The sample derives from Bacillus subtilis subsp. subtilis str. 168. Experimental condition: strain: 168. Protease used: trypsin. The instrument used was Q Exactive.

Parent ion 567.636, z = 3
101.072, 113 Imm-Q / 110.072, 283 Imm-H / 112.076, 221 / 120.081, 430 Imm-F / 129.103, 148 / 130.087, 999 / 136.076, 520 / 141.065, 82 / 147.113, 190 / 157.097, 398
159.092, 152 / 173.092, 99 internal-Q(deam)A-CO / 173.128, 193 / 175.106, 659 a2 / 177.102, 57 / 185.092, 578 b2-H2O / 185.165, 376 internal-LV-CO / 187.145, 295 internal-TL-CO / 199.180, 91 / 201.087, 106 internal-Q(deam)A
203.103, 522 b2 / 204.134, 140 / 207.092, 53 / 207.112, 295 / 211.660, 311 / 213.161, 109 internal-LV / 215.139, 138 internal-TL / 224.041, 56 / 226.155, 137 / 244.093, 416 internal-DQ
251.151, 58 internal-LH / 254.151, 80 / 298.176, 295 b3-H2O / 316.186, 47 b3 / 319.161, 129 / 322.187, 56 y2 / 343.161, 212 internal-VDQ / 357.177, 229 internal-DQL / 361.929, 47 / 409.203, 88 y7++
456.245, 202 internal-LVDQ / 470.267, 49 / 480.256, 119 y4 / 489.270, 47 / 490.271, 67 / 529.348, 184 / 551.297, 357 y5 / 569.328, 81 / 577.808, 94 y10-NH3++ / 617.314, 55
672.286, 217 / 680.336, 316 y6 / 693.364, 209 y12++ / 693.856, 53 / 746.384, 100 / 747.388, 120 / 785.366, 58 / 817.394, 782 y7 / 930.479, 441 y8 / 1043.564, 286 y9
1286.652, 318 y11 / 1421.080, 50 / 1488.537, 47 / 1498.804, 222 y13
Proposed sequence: TTLVDQLLHQ(deam)AGTFR (99%)
Formula: C75H121N21O24
Organism: Bacillus subtilis
Measured neutral mass: 1699.886 Da
Stretches of unproven order: D5-Q6, G12-T13, F14-R15